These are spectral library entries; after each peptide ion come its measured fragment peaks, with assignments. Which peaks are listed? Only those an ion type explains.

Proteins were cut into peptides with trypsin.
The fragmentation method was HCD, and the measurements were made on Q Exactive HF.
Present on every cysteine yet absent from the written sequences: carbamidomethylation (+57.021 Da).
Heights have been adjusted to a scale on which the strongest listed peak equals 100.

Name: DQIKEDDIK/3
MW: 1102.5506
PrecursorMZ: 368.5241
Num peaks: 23
101.0717 3 imm Q
102.0554 7 imm E
129.1025 100 y1-H2O+
130.0865 37 y1-NH3+
147.1129 68 y1+
226.0819 4 b2-H2O+
227.0660 10 b2-NH3+
242.1863 9 y2-H2O+
244.0930 16 b2+
260.1969 56 y2+
342.0930 5 int(EDD-H2O)
360.1033 6 int(EDD)
365.6858 6 y6-NH3++
373.1718 3 int(KED)
374.1983 11 y6++
375.2245 8 y3+
486.2576 5 y8-NH3++
488.1987 14 int(KEDD)
490.2531 6 y4+
601.2825 12 y5-H2O+
619.2942 15 y5+
712.3156 6 b6-NH3+
747.3862 11 y6+
Confidence in the match: 99%

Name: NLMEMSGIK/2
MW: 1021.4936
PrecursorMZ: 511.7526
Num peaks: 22
102.0552 4 imm E
104.0533 14 imm M
129.1024 11 y1-H2O+
130.0865 11 y1-NH3+
143.1182 13 int(GI-CO)
147.1127 15 y1+
171.1128 9 int(GI)
200.1393 100 a2+
228.1342 18 b2+
233.0948 4 int(ME-CO)
243.0795 8 int(ME-H2O)
260.1980 4 y2+
261.0891 5 int(ME)
317.2176 8 y3+
359.1736 2 b3+
404.2519 12 y4+
405.1427 3 int(EMSG)
535.2869 12 y5+
646.3270 4 y6-H2O+
664.3322 25 y6+
795.3721 57 y7+
908.4473 4 y8+
Confidence in the match: 99%

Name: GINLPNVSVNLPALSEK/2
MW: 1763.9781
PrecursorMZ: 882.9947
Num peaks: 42
129.1023 2 y1-H2O+
143.1178 26 a2+
147.1127 3 y1+
169.0970 3 int(PA)
171.1126 32 b2+
183.1491 2 int(LP-CO)
184.1081 2 int(PN-CO)
186.1236 2 int(NV-CO)
200.1393 15 int(IN-CO)
211.1438 4 int(LP)
212.1028 20 int(PN)
214.1181 3 int(NV)
228.1343 7 int(IN)
258.1445 2 y2-H2O+
276.1549 2 y2+
282.1811 3 int(LPA)
285.1552 100 b3+
301.1505 2 int(NVS)
311.1706 12 int(PNV)
363.1883 11 y3+
369.2121 3 int(PALS)
398.2000 2 int(PNVS)
476.2716 4 y4+
611.3171 3 int(PNVSVN)
626.3527 3 y6-H2O+
644.3602 40 y6+
675.8681 2 y13-NH3++
684.3796 11 y13++
691.3777 2 b7-NH3+
708.4068 3 b7+
740.9212 2 y14++
757.4443 6 y7+
871.4875 14 y8+
970.5576 7 y9+
1057.5859 26 y10+
1156.6531 7 y11+
1253.6689 2 y12-NH3+
1254.6775 2 y12-NH3+ isotope
1270.6956 6 y12+
1350.7289 4 y13-NH3+
1367.7502 61 y13+
1480.8223 2 y14+
Confidence in the match: 99%

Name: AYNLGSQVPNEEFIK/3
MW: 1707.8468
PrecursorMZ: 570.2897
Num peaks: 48
101.0714 26 imm Q
120.0810 9 imm F
129.1025 10 y1-H2O+
130.0864 13 y1-NH3+
136.0757 61 imm Y
147.1127 21 y1+
171.1128 4 int(LG)
198.0873 5 int(SQ-H2O)
200.1393 24 int(NL-CO)
207.1127 53 a2+
212.1030 18 int(PN)
216.0976 8 int(SQ)
228.1342 19 int(NL)
235.1077 21 b2+
244.0933 8 int(NE)
255.1085 7 int(GSQ-H2O)
260.1969 6 y2+
273.1189 10 int(GSQ)
278.1136 10 int(YN)
285.1552 5 int(NLG)
341.1452 16 int(PNE)
349.1501 32 b3+
372.1879 5 int(NLGS)
373.1352 6 int(NEE)
406.1612 5 int(EEF)
407.2650 10 y3+
430.2141 6 y7-NH3++
434.2415 4 a4+
438.7262 34 y7++
462.2364 11 b4+
470.1865 18 int(PNEE)
502.2277 4 b5-NH3+
519.2548 7 b5+
520.2035 4 int(NEEF)
536.3123 7 y4+
588.2787 5 b6-H2O+
589.2625 12 b6-NH3+
606.2872 6 b6+
617.2556 26 int(PNEEF)
665.3505 8 y5+
716.3348 6 b7-H2O+
717.3211 10 b7-NH3+
730.3407 9 int(PNEEFI)
734.3463 5 b7+
762.3641 4 y6-NH3+
779.3937 20 y6+
876.4446 100 y7+
975.5051 5 y8+
Confidence in the match: 99%

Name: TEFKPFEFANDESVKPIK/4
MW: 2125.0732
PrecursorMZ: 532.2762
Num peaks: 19
102.0553 16 imm E
120.0812 75 imm F
129.1026 100 y1-H2O+
130.0865 15 y1-NH3+
147.1128 23 y1+
203.1028 47 a2+
213.0866 5 b2-H2O+
231.0969 21 b2+
357.2491 27 y3+
374.1712 13 int(PFE)
485.3452 9 y4+
521.2413 5 int(PFEF)
549.2767 5 b9++
584.4152 6 y5+
671.4459 9 y6+
800.4881 6 y7+
915.5146 5 y8+
1029.5492 7 y9+
1100.5985 4 y10+
Confidence in the match: 99%

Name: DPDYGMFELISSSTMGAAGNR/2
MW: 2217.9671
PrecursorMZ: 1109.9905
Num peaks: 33
104.0529 5 imm M
120.0815 10 imm F
136.0757 12 imm Y
175.1194 5 y1+
185.0923 16 a2+
213.0872 40 b2+
277.1174 10 int(FE)
310.1014 9 b3-H2O+
328.1136 62 b3+
346.1828 11 y3+
352.1319 5 int(YGM)
376.1499 12 int(PDY)
417.2198 15 y4+
463.1810 16 a4+
491.1761 12 b4+
530.1887 10 b5-H2O+
545.2752 15 y6+
548.1985 26 b5+
564.2107 7 int(PDYGM)
676.3203 11 y7+
679.2378 19 b6+
777.3645 9 y8+
826.3052 13 b7+
864.3942 20 y9+
951.4263 32 y10+
955.3483 20 b8+
1038.4606 100 y11+
1068.4299 19 b9+
1151.5442 67 y12+
1264.6292 44 y13+
1393.6681 33 y14+
1540.7437 42 y15+
1728.8046 26 y17+
Confidence in the match: 99%